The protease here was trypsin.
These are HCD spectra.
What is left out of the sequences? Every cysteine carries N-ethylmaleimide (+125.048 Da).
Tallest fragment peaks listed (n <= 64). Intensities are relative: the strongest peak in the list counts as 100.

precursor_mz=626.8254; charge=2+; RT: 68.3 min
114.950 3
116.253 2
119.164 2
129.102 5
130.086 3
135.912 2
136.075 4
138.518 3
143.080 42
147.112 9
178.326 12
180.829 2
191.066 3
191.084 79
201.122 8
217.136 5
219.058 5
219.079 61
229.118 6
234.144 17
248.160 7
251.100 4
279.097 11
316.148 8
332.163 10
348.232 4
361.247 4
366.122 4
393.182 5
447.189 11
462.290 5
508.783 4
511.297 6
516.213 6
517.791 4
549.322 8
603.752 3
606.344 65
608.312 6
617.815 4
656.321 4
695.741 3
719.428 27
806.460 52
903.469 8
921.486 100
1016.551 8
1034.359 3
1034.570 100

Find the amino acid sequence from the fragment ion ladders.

For precursor m/z 626.8254 and charge 2+: neutral mass 1251.636 Da.

With water plus a proton (19.018) as the starting point, the y ladder from the C-terminus reads:
y1 147.112: +128.094 = K
y2 248.160: +101.048 = T
y3 361.247: +113.087 = L/I
y4 462.290: +101.043 = T
y5 549.322: +87.032 = S
y6 606.344: +57.022 = G
y7 719.428: +113.084 = L/I
y8 806.460: +87.032 = S
y9 921.486: +115.026 = D
y10 1034.570: +113.084 = L/I
MH+ exceeds the last y ion by 218.07, corresponding to possibly A + M(+15.99), or M + S (order not shown)

b series, read from the N-terminus, beginning at a proton (1.007):
b2 219.079: +218.072 = possibly A + M(+15.99), or M + S (order not shown)
b3 332.163: +113.084 = L/I
b4 447.189: +115.026 = D

So far the sequence reads [218.072 Da]LDSLGSTLTK, with masses in place of the unread parts. Mass does not tell L from I, so L stands for either.

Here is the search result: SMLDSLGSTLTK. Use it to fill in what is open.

218.072 = SM (calculated 218.073)
The whole peptide comes to 1251.638 Da, against 1251.636 measured.

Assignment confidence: near certain
Peak labels: 129.102 -> y1-H2O | 130.086 -> y1-NH3 | 147.112 -> y1 | 191.084 -> a2 | 201.122 -> SL internal | 219.079 -> b2 | 229.118 -> LD internal | 248.160 -> y2 | 316.148 -> LDS internal | 332.163 -> b3 | 361.247 -> y3 | 447.189 -> b4 | 462.290 -> y4 | 508.783 -> y10-H2O++ | 516.213 -> b5-H2O | 517.791 -> y10++ | 549.322 -> y5 | 606.344 -> y6 | 617.815 -> prec-H2O++ | 719.428 -> y7 | 806.460 -> y8 | 903.469 -> y9-H2O | 921.486 -> y9 | 1016.551 -> y10-H2O | 1034.570 -> y10